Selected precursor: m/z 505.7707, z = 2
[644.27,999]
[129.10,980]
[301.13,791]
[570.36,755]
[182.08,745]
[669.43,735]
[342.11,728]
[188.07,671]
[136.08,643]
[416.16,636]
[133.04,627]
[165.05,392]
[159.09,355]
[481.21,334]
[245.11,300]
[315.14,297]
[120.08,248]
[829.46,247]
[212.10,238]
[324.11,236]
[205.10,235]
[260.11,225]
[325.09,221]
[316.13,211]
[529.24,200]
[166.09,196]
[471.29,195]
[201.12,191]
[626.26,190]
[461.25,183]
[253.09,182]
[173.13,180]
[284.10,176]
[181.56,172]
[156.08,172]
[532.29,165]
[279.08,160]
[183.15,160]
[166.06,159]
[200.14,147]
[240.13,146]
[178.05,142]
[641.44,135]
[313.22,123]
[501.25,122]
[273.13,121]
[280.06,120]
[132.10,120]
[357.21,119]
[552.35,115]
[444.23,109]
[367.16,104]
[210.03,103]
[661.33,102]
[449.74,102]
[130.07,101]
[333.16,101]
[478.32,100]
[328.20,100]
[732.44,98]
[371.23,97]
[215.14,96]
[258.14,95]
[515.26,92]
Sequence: KAITGVVC(cam)Y
ID confidence: very strong, 99%
Mods: carbamidomethylation on C8; Monoisotopic mass: 1009.5267 Da; Precursor error: +0.2 ppm; Species: Homo sapiens; Termini: one end was not made by the enzyme; Order not fixed by the main ion series: K1-A2, T4-G5
Peak labels:
- b6, 570.36
- y1, 182.08
- b7, 669.43
- y2, 342.11
- imm(Y), 136.08
- imm(C(cam)), 133.04
- b8, 829.46
- b5, 471.29
- b2, 200.14
- internal-TGV-H2O, 240.13
- a7, 641.44
- b3, 313.22
- internal-TGVV, 357.21
- b6-H2O, 552.35
- internal-ITGV, 371.23
- internal-TGV, 258.14

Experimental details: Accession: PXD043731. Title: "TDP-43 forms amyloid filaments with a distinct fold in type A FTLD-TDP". The analysed material came from Homo sapiens. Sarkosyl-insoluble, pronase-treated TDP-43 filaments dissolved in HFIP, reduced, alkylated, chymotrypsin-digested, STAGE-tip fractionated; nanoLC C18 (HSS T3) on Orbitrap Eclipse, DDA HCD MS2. Proteins were digested with chymotrypsin. Instrument: Orbitrap Eclipse (fragmentation by HCD).